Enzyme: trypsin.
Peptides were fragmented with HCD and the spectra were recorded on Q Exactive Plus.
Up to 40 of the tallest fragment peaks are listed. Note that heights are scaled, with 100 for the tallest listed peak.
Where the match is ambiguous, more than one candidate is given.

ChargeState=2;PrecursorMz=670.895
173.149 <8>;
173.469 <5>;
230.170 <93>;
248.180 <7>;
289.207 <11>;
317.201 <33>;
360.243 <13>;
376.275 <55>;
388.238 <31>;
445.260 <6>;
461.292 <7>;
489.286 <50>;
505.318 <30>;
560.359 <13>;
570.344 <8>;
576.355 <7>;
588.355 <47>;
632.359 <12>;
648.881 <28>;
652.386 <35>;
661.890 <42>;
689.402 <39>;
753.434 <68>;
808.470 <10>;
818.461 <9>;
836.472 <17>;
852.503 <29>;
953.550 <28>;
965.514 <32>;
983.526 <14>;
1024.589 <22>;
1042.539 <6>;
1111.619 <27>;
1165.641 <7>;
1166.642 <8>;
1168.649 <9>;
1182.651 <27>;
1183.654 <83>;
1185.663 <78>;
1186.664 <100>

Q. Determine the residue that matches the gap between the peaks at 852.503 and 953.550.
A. The gap comes to 101.047. The residue that fits is threonine (T), residue mass 101.048.

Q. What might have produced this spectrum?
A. [TMT6plex]-SATVTFEK[TMT6plex] (confident)

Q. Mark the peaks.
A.
mz,ion
376.275,y1
505.318,y2
652.386,y3
753.434,y4
852.503,y5
953.550,y6
1024.589,y7
317.201,b1
388.238,b2
489.286,b3
588.355,b4
689.402,b5
836.472,b6
965.514,b7
570.344,b4-H2O
818.461,b6-H2O
289.207,a1
360.243,a2
461.292,a3
560.359,a4
808.470,a6
661.890,prec-H2O(2+)
230.170,whole tag

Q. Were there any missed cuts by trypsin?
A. No missed sites.